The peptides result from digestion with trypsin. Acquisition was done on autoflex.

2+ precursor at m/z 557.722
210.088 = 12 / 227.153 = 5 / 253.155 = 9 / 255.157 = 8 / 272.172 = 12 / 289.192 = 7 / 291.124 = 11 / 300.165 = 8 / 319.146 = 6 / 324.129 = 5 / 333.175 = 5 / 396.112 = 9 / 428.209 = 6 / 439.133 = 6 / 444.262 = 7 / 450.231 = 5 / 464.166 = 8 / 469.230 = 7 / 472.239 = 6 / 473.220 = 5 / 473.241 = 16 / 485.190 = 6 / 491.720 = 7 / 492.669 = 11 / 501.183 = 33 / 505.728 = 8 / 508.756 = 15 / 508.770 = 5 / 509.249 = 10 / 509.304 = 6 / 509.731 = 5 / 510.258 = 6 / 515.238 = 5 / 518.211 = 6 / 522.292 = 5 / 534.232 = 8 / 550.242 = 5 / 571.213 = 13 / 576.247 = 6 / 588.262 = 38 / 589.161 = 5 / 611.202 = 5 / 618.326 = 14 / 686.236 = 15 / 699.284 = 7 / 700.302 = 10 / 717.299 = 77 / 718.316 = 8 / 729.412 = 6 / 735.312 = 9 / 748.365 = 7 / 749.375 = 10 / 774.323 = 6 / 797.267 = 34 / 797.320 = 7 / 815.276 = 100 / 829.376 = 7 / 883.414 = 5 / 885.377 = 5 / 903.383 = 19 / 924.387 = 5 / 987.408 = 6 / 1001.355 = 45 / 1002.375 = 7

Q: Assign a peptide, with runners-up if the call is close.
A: LWEDS[Phospho]AGEK (prob. 99%)

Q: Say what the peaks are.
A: {"y3+ +GEK": 333.175, "y5+ +S[Phospho]A": 571.213, "y6+ +D": 686.236, "y7+ +E": 815.276, "y8+ +W": 1001.355, "y8++": 501.183, "b2+ +LW": 300.165, "y6-H3PO4+": 588.262, "y7-H3PO4+": 717.299, "y7-H2O+": 797.267, "y8-H3PO4+": 903.383, "y8-NH3++": 492.669, "a2+": 272.172}

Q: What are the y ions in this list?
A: y3, y5, y6, y7 and y8.

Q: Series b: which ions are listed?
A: b2.

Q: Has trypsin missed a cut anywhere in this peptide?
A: No.

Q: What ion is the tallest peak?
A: m/z 815.276 is identified as y7+, representing the last 7 residues (EDSAGEK), charge 1+.